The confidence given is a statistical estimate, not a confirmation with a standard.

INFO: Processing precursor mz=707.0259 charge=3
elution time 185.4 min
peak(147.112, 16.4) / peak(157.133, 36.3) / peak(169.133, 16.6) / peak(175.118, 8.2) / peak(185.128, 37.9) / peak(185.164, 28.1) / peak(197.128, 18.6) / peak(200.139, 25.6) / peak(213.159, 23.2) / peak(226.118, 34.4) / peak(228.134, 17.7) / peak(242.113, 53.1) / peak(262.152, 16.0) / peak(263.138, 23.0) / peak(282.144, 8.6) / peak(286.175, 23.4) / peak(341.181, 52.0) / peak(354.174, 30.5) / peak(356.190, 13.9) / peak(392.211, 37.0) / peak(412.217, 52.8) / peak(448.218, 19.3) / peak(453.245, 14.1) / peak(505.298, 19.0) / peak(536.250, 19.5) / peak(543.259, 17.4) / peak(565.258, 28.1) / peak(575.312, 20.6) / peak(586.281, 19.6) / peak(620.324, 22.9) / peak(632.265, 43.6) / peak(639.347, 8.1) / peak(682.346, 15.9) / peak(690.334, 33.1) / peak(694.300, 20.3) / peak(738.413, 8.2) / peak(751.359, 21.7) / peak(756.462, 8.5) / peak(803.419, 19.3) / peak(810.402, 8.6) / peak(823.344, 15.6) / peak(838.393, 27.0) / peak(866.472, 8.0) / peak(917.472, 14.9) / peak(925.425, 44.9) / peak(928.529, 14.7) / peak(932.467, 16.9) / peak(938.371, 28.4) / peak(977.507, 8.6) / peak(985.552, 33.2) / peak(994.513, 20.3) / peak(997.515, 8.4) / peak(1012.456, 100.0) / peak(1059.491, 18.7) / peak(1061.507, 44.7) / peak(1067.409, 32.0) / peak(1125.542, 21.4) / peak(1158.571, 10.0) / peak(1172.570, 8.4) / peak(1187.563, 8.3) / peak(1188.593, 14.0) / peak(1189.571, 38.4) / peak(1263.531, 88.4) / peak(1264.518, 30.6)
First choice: ALTPQQVQQISSSMDISGTK, probability 99%
Chemical formula: C88H151N25O33S
Theoretical neutral mass: 2118.0627 Da
Error: -3.2 ppm
Backbone bonds with an ion: 14 of 19
Observed mass: 2118.056 Da
Matched peaks: 147.112 y1; 157.133 a2; 185.128 b2; 286.175 b3; 354.174 internal-PQQ; 356.190 internal-QQV; 392.211 y4; 453.245 internal-PQQV; 505.298 y5; 620.324 y6; 639.347 b6; 738.413 b7; 751.359 y7; 838.393 y8; 866.472 b8; 925.425 y9; 977.507 b9-NH3; 1012.456 y10; 1125.542 y11

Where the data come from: Biological source: Homo sapiens. Sample details: strain: K562; treatment: none (nuclear proteome); extract: nuclear extract, FASP digest; method: label-free, SAX fractionation; fraction: SAX pH 8. Fragmentation used: HCD.